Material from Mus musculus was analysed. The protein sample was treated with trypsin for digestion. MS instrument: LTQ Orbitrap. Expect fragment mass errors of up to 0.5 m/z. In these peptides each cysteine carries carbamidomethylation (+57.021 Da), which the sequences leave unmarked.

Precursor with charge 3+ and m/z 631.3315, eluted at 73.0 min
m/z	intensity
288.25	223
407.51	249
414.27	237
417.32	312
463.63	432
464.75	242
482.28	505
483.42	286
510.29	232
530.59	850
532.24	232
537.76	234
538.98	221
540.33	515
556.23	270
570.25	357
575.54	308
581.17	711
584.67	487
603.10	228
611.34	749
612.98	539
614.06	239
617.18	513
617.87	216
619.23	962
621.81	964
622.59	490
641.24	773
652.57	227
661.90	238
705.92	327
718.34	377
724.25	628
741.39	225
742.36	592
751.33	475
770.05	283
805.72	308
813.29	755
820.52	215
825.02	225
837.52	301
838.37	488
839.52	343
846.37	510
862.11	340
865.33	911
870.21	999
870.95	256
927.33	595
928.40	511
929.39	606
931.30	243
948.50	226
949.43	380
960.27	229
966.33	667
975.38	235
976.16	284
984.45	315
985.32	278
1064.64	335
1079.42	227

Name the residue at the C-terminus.
The residue is lysine (K).

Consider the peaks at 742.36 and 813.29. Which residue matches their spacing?
The difference is 70.93, which corresponds to alanine (A), residue mass 71.04.

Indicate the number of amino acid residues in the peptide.
It contains 17 residues.

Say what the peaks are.
- y4, 482.28
- y5 +E, 611.34
- y6 +L, 724.25
- y7 +N, 838.37
- y8 +Q, 966.33
- y9 +L, 1079.42
- y9^2+, 540.33
- y12^2+ +ATA, 661.90
- y13^2+ +L, 718.34
- b5, 570.25
- b7 +AT, 742.36
- b8 +A, 813.29
- b8^2+, 407.51
- b9^2+ +L, 463.63
- b11^2+ +QN, 584.67
- b13^2+ +LE, 705.92
- b15^2+ +EA, 805.72
- b6 or b12^2+, 641.24

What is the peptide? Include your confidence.
AQEQLATALQNLEEAEK(+6.02) [very strong]